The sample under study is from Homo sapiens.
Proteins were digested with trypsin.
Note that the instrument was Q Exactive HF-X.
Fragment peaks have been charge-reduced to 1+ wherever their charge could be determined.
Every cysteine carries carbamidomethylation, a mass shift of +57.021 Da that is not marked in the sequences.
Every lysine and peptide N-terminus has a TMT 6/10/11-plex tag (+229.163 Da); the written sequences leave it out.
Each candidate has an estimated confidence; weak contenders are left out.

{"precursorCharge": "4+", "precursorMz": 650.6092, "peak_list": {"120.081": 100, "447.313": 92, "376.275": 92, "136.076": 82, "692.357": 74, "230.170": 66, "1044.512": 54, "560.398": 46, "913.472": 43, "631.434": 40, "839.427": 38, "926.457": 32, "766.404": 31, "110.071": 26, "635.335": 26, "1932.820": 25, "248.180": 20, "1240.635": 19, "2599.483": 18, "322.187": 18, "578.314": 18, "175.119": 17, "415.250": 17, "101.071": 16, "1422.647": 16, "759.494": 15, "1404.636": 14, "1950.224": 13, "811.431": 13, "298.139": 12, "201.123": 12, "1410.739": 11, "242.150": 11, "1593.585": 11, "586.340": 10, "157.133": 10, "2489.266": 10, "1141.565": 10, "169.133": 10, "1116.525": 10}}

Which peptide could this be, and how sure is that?
NAYGGFSSTQDTVVALQALAK [99%]

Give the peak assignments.
101.071: immonium Q
120.081: immonium F
136.076: immonium Y
201.123: int TV
230.170: whole tag
242.150: int LQ
376.275: y1
415.250: b2
447.313: y2
560.398: y3
578.314: b3
631.434: y4
635.335: b4
692.357: b5
759.494: y5
811.431: a6
839.427: b6
926.457: b7

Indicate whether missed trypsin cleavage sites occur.
No.

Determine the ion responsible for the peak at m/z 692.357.
Peak at m/z 692.357, assigned b5: the first 5 residues (NAYGG), charge 1+.